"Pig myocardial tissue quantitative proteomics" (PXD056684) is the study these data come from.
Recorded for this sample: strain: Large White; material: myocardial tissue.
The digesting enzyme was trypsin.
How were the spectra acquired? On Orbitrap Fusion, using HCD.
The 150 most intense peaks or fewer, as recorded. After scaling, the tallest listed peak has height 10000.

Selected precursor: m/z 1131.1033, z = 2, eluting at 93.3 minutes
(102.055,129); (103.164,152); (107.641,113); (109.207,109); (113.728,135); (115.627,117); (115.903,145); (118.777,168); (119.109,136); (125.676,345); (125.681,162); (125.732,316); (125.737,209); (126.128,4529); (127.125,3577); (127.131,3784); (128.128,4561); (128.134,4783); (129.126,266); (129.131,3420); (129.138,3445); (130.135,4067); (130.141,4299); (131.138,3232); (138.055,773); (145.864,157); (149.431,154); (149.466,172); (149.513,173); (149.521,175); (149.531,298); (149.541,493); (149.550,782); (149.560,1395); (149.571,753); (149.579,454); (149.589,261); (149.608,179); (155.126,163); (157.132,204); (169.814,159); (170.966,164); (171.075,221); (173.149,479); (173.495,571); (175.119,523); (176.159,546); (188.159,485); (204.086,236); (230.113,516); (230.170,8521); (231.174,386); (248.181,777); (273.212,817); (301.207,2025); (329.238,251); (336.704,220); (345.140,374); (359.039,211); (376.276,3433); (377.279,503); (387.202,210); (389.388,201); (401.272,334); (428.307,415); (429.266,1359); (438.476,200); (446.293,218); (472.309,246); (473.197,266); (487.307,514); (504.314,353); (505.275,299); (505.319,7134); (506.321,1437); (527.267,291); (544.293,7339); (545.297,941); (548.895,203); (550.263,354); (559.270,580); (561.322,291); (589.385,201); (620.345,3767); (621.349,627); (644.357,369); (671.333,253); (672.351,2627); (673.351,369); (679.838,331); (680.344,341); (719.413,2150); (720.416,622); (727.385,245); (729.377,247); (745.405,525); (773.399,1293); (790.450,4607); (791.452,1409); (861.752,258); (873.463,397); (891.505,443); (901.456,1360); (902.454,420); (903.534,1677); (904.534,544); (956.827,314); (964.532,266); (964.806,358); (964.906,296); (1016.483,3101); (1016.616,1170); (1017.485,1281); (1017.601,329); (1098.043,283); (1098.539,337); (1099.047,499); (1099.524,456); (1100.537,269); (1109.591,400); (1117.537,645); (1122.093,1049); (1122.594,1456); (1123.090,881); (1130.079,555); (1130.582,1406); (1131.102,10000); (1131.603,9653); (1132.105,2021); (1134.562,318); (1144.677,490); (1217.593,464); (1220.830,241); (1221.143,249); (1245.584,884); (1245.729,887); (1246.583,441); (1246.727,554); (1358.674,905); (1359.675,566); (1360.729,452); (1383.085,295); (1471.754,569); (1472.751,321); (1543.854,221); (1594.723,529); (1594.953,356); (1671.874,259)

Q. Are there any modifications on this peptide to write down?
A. Yes, it carries a TMT 6/10/11-plex tag on the N-terminus and a TMT 6/10/11-plex tag on K16.

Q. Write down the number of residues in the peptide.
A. Number of residues: 16.

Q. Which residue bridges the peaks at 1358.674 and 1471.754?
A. The spacing comes out at 113.080. That corresponds to leucine or isoleucine (L/I), residue mass 113.084.

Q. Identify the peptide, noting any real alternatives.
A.
1. (tmt)-AQDQTQDTQLIAVDEK(tmt): 99%

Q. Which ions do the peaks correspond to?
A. 1131.102 = p++ | 1131.603 = p++ isotope | 230.170 = intact tag | 544.293 = b3 | 505.319 = y2 | 128.134 = tag reporter | 790.450 = y5 | 128.128 = tag reporter | 126.128 = tag reporter | 130.141 = tag reporter | 130.135 = tag reporter | 127.131 = tag reporter | 620.345 = y3 | 127.125 = tag reporter | 129.138 = tag reporter | 376.276 = y1 | 129.131 = tag reporter | 131.138 = tag reporter | 1016.483 = b7 | 672.351 = b4 | 719.413 = y4 | 301.207 = b1 | 1132.105 = p++ 2nd isotope | 903.534 = y6 | 1122.594 = p-H2O++ isotope | 506.321 = y2 isotope | 791.452 = y5 isotope | 901.456 = b6 | 429.266 = b2 | 773.399 = b5 | 1017.485 = b7 isotope | 1016.616 = y7 | 1122.093 = p-H2O++ | 545.297 = b3 isotope | 1358.674 = b10 | 1245.729 = y9 | 1245.584 = b9 | 1123.090 = p-H2O++ 2nd isotope | 273.212 = a1 | 1117.537 = b8 | 621.349 = y3 isotope | 720.416 = y4 isotope | 1471.754 = b11 | 1359.675 = b10 isotope | 1246.727 = y9 isotope | 904.534 = y6 isotope | 745.405 = a5 | 230.113 = int. QT | 487.307 = y2-H2O | 377.279 = y1 isotope | 1144.677 = y8 | 1217.593 = a9 | 1099.524 = b8-H2O | 1246.583 = b9 isotope | 902.454 = b6 isotope | 873.463 = a6 | 231.174 = intact tag isotope | 345.140 = int. DQT | 644.357 = a4 | 673.351 = b4 isotope | 401.272 = a2 | 1472.751 = b11 isotope | 527.267 = b3-NH3 | 1100.537 = b8-H2O isotope | 129.126 = tag reporter | 473.197 = int. QDQT | 102.055 = imm E

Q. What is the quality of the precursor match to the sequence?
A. The theoretical value, m/z 1131.1049, yields a relative error of -1.4 ppm.